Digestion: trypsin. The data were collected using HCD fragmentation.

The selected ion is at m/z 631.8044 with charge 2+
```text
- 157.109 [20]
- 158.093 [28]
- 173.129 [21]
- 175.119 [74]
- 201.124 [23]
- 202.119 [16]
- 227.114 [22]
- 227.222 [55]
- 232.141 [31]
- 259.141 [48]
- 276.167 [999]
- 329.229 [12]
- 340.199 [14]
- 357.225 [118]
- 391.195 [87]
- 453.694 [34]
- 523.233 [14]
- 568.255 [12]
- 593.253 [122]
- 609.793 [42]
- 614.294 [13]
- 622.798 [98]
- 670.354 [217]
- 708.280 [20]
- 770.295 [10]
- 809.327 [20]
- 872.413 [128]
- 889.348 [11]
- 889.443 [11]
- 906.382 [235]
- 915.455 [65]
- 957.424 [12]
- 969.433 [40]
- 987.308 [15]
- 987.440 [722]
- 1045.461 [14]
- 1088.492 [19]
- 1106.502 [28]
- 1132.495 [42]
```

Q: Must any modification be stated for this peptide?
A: No, none to report.

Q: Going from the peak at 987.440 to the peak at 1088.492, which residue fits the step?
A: The interval measures 101.052 and matches threonine (T), residue mass 101.048.

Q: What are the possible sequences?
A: ISRPTDSDDTR (prob. 99%)

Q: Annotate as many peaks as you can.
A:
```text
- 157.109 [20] [y1-H2O]
- 158.093 [28] [y1-NH3]
- 173.129 [21] [a2]
- 175.119 [74] [y1]
- 201.124 [23] [b2]
- 202.119 [16] [unknown]
- 227.114 [22] [unknown]
- 227.222 [55] [unknown]
- 232.141 [31] [unknown]
- 259.141 [48] [y2-NH3]
- 276.167 [999] [y2]
- 329.229 [12] [a3]
- 340.199 [14] [b3-NH3]
- 357.225 [118] [b3]
- 391.195 [87] [y3]
- 453.694 [34] [y8++]
- 523.233 [14] [y9-NH3++]
- 568.255 [12] [unknown]
- 593.253 [122] [y5]
- 609.793 [42] [unknown]
- 614.294 [13] [unknown]
- 622.798 [98] [prec-H2O++]
- 670.354 [217] [b6]
- 708.280 [20] [y6]
- 770.295 [10] [unknown]
- 809.327 [20] [y7]
- 872.413 [128] [b8]
- 889.348 [11] [y8-NH3]
- 889.443 [11] [unknown]
- 906.382 [235] [y8]
- 915.455 [65] [unknown]
- 957.424 [12] [unknown]
- 969.433 [40] [b9-H2O]
- 987.308 [15] [unknown]
- 987.440 [722] [b9]
- 1045.461 [14] [y9-NH3]
- 1088.492 [19] [b10]
- 1106.502 [28] [unknown]
- 1132.495 [42] [y10-NH3]
```

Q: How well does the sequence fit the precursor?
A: By calculation the m/z is 631.8022, which means an error of +3.5 ppm.

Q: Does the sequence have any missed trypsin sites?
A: It has none.